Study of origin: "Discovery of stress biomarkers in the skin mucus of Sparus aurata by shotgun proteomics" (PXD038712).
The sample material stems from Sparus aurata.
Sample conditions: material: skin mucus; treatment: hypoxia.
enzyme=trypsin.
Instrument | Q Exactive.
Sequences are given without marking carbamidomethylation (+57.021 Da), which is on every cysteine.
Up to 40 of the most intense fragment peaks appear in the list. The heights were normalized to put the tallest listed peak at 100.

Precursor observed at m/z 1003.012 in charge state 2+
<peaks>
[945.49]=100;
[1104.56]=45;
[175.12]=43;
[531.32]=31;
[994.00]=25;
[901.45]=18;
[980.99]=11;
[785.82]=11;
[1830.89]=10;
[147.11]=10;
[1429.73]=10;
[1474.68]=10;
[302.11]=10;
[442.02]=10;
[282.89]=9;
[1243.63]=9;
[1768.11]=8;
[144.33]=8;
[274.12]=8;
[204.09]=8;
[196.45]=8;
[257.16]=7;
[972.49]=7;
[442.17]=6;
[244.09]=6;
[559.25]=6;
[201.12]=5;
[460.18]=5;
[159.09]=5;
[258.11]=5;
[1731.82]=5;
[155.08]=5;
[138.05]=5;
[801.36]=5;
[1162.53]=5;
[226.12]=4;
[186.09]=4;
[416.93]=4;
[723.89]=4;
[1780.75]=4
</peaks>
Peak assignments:
- y17(2+), 945.49
- y10, 1104.56
- y1, 175.12
- y5, 531.32
- parent-H2O(2+), 994.00
- b8, 901.45
- b17, 1830.89
- y13-NH3, 1429.73
- b13, 1474.68
- b2, 302.11
- y11-NH3, 1243.63
- a2, 274.12
- y2-NH3, 257.16
- b4-H2O, 442.17
- b5, 559.25
- int(TV), 201.12
- b4, 460.18
- Imm-W, 159.09
- b16, 1731.82
- y13(2+), 723.89
Possible sequences: {"DWTGVSVRPPSYEGTVVR": "90%"}
Elemental formula: C89H137N25O28
Monoisotopic mass: 2004.0065 Da
Intensity explained: 73%
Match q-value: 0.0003
Precursor neutral mass: 2004.009 Da
Order not shown by the fragments: T3-G4, S6-R8, P9-E13, G14-V16